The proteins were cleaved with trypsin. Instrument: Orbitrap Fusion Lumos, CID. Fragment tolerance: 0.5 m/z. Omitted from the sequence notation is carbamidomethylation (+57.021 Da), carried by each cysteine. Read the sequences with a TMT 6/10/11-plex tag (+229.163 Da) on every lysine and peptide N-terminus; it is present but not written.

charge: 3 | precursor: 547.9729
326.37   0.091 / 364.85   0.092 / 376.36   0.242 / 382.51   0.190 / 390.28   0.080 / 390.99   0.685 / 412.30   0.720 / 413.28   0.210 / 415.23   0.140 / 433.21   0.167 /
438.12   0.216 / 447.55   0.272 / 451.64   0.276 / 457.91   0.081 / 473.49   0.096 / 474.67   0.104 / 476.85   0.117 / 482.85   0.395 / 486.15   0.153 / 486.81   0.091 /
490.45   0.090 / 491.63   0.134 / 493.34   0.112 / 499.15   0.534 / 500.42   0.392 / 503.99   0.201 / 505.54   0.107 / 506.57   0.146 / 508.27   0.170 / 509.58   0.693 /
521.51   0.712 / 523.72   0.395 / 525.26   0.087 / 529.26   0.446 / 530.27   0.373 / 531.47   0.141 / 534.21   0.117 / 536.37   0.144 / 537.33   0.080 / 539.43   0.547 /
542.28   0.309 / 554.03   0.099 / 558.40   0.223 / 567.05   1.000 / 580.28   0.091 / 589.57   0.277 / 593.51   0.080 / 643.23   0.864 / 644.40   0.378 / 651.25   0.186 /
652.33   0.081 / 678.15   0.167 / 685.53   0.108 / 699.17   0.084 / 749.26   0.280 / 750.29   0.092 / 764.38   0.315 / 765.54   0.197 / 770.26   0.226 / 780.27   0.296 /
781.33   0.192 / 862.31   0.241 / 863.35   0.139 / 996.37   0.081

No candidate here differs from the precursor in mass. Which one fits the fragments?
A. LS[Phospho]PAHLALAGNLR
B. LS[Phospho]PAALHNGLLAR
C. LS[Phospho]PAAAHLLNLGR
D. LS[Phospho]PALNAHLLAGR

B = LS[Phospho]PAALHNGLLAR.

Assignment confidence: secure, 99%
Ions assigned: y7^2+ = 390.99 | y9^2+ = 482.85 | b7^2+ = 500.42 | b8-H3PO4^2+ = 508.27 | y5 = 529.26 | y11^2+ = 567.05 | b4-H3PO4 = 580.28 | b10-H3PO4^2+ = 593.51 | y6 = 643.23 | y6 M+1 = 644.40 | b5-H3PO4 = 651.25 | b5-H3PO4 M+1 = 652.33 | b4 = 678.15 | b12-H3PO4^2+ = 685.53 | b5 = 749.26 | b5 M+1 = 750.29 | b6-H3PO4 = 764.38 | b6-H3PO4 M+1 = 765.54 | y7 = 780.27 | y7 M+1 = 781.33 | b6 = 862.31 | b6 M+1 = 863.35